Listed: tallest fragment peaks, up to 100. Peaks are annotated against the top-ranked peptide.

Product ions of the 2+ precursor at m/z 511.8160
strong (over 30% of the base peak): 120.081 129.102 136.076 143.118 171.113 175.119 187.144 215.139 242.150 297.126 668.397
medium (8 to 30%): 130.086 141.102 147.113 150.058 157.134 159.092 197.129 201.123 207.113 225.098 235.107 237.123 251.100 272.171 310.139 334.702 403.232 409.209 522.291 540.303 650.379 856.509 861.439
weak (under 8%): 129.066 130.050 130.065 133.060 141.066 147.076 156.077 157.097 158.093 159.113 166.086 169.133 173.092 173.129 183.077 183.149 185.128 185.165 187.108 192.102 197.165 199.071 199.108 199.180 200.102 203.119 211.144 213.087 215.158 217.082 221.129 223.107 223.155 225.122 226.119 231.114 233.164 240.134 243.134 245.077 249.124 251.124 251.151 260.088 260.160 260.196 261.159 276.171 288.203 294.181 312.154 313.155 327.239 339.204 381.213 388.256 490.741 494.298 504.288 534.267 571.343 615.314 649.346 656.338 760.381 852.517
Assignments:
147.113,y1 +K
260.196,y2 +L
571.343,y5 +PDV
668.397,y6 +P
334.702,y6 2+
852.517,y8 +AI
171.113,b2 +AV
242.150,b3 +A
129.102,y1-H2O
130.086,y1-NH3
143.118,a2
310.139,int(PPD)
312.154,int(PDV)
409.209,int(PPDV)
522.291,int(PPDVL)
Interpretation: AVAIPPDVLK - 99%
Theoretical neutral mass: 1021.6172 Da; Share of listed intensity explained: 31%; Protein: Mitochondrial carnitine/acylcarnitine carrier protein (Slc25a20, Q9Z2Z6); Specificity: one end was not made by the enzyme; Residues whose order the peaks leave open: A1-V2, P6-V8

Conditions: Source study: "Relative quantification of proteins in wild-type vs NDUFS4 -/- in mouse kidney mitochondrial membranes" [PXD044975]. Taxonomy: Mus musculus. Kidney mitochondrial membranes (20 µg) digested with trypsin in 0.5% deoxycholate for 48 h; deoxycholate removed by ethyl acetate extraction; nano C18 reverse-phase LC, 84 min gradient; Q Exactive Plus, HCD top-10 DDA, label-free. The peptides come from proteins digested with trypsin. The fragmentation method was HCD.